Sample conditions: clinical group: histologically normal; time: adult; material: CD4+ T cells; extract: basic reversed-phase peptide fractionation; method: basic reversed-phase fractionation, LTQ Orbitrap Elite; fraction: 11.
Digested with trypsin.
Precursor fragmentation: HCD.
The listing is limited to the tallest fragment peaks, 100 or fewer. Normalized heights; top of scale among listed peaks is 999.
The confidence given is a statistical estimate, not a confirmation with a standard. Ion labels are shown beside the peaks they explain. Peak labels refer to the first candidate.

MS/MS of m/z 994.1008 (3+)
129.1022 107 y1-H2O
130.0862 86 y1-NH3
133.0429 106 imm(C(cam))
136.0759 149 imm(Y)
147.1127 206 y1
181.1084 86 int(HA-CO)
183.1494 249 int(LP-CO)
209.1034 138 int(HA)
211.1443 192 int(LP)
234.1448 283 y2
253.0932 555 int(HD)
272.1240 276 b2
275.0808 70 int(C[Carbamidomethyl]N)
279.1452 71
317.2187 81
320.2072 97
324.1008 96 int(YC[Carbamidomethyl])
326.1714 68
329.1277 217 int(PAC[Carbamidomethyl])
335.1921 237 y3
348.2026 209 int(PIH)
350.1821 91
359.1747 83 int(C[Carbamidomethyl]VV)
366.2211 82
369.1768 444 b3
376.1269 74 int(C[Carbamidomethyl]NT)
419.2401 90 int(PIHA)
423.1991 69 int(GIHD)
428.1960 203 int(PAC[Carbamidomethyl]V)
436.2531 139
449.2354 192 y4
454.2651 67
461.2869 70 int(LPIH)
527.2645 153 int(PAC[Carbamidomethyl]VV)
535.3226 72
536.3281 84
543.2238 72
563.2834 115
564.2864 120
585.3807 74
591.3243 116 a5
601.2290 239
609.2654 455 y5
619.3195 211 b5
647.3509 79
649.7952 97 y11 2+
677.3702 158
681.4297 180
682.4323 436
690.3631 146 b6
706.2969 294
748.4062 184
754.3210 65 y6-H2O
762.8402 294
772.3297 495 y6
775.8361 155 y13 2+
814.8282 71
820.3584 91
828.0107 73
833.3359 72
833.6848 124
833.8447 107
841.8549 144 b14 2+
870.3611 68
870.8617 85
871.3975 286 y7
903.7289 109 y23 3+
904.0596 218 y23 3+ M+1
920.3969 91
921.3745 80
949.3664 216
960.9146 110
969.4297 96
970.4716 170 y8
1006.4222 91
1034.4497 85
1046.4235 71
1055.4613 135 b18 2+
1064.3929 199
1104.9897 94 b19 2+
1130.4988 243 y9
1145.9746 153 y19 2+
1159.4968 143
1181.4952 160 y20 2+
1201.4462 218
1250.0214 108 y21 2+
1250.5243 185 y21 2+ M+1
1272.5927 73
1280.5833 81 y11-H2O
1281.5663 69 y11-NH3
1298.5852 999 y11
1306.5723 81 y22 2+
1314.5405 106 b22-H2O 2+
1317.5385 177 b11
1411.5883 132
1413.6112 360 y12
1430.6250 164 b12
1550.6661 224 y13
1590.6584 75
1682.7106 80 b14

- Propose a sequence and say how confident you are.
  [Carbamyl]-DLPIHAC[Carbamidomethyl]SYC[Carbamidomethyl]GIHDPAC[Carbamidomethyl]VVYC[Carbamidomethyl]NTSK
Reliability: 99%